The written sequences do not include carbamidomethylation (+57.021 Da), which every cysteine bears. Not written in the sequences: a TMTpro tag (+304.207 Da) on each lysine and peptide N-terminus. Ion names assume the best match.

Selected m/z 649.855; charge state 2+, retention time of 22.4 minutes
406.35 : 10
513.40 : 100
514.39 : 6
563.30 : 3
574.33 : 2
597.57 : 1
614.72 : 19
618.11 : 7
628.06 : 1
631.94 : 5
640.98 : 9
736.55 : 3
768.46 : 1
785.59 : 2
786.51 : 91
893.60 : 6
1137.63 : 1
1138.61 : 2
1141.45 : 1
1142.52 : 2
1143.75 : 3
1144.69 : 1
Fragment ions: 406.35 is b1; 513.40 is y5; 514.39 is y5 iso1; 574.33 is b3; 640.98 is prec-18^2; 768.46 is b5-18; 786.51 is b5; 893.60 is y9
Top candidate: TPAPDPGSPR - very likely, 90%
Modifications: only the fixed ones; Formula: C50[13C]7H92N14[15N]2O18; Theoretical neutral mass: 1297.6951 Da; Share of listed intensity explained: 82%; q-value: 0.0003; Measured neutral mass: 1297.695 Da

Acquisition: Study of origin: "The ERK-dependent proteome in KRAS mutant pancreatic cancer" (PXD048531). This sample is of Homo sapiens origin. Sample conditions: material: cultured cells; health: pancreatic ductal adenocarcinoma (KRAS mutant); extract: total peptides (global proteome); multiplexed conditions: SCH772984 1 uM vs vehicle (DMSO), 1 h and 24 h; fraction: 8. Protease: trypsin. Peptides were fragmented with CID and the spectra were recorded on Orbitrap Fusion Lumos. Fragment m/z values are accurate only to about 0.5.